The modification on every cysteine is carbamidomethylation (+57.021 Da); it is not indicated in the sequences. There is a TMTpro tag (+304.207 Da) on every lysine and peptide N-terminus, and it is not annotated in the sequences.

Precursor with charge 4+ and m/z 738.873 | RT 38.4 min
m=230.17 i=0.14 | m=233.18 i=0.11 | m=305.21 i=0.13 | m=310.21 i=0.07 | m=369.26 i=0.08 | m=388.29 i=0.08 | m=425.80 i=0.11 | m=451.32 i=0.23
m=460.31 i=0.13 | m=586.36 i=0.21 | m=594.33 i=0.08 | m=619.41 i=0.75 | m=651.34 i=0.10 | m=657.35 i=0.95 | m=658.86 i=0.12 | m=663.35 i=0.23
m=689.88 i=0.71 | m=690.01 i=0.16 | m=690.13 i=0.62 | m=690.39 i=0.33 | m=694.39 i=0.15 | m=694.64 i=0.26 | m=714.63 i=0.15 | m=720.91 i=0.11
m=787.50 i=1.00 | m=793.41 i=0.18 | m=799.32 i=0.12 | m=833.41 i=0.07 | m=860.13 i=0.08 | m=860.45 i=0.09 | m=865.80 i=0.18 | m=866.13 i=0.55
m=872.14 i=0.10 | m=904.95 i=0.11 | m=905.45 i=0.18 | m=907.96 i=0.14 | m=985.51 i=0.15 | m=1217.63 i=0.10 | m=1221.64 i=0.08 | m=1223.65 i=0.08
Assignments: y1 +K = 451.32; y3 +PA = 619.41; y3++ = 310.21; y5 +PA = 787.50; y8++ +RED = 594.33; y9++ +E = 658.86; b1++ +K = 369.26; b2++ +L = 425.80; y12-H3PO4++ = 793.41; b3-H3PO4++ = 460.31; b5-H3PO4++ = 586.36; cleaved tag = 305.21
Possible sequences:
1) KLS(+79.97)HDAES(+79.97)EREDPAPAK: 99%
Mods: phosphorylation on S3 and phosphorylation on S8
Molecular formula: C102[13C]21H203N27[15N]6O45P2
Share of listed intensity explained: 34%
Cleavages seen: 7 of 16
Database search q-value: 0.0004
Protein match: Ras-responsive element-binding protein 1 (RREB1, Q92766)
Position in protein: 173-189
Organism: Homo sapiens
Observed mass: 2951.463 Da
Stretches of unproven order: S3-S8, R10-D12, P13-A14, P15-A16

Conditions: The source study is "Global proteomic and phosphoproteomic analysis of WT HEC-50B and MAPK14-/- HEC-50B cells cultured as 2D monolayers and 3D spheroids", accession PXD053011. The sample analysed here came from Homo sapiens. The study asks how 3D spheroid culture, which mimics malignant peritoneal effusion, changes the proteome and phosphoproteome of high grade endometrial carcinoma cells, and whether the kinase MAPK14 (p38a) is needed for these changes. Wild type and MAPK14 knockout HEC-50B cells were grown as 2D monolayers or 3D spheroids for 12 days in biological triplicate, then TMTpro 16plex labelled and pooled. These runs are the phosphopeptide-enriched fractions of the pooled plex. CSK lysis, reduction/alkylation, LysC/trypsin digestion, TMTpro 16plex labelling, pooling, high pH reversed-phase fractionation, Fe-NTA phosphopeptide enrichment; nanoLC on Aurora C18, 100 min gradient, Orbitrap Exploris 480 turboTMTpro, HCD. Recorded for this sample: strain: HEC-50B; material: cells; time: 12 days culture; extract: phosphopeptides (Fe-NTA enrichment); mixed conditions: wild type and MAPK14 knockout, 2D monolayer and 3D spheroid; fraction: 2. The digest was prepared with trypsin. Instrument used: Orbitrap Exploris 480. Fragmentation used: HCD.